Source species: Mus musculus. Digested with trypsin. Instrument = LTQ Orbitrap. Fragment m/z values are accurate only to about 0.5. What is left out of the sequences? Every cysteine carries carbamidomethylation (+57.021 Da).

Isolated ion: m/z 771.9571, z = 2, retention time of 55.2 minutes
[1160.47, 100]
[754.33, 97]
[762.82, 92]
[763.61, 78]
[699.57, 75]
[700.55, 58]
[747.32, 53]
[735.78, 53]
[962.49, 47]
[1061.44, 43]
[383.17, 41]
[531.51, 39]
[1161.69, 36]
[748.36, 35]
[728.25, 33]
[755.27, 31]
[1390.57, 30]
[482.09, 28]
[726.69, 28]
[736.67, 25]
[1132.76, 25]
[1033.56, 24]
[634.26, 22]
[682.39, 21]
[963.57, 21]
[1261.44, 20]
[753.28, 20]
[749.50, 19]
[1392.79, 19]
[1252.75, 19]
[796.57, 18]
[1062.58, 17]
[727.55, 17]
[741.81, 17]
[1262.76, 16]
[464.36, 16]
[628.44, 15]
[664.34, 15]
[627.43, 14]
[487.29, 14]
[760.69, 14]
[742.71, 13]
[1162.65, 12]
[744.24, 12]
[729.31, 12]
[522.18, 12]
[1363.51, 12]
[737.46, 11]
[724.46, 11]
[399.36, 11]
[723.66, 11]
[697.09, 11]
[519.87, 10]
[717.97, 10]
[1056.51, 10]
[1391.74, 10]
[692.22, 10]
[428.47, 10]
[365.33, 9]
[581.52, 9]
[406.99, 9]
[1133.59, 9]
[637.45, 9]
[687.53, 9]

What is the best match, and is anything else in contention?
1. R(+6)QPVFISQVVTEK(+6) | very strong

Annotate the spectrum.
383.17 [y3], 482.09 [y4], 487.29 [b4], 531.51 [b9^2], 634.26 [b5], 692.22 [y6-17], 747.32 [b6], 762.82 [parent-18^2], 962.49 [b8], 963.57 [b8 13C], 1056.51 [y9], 1061.44 [b9], 1062.58 [b9 13C], 1160.47 [b10], 1252.75 [y11], 1261.44 [b11], 1390.57 [b12], 1391.74 [b12 13C]

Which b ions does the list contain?
b4, b5, b6, b8, b9, b10, b11 and b12.

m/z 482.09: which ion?
m/z 482.09 is labelled y4, which refers to the last 4 residues (VTEK), charge 1+.

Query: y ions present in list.
y3, y4, y9 and y11.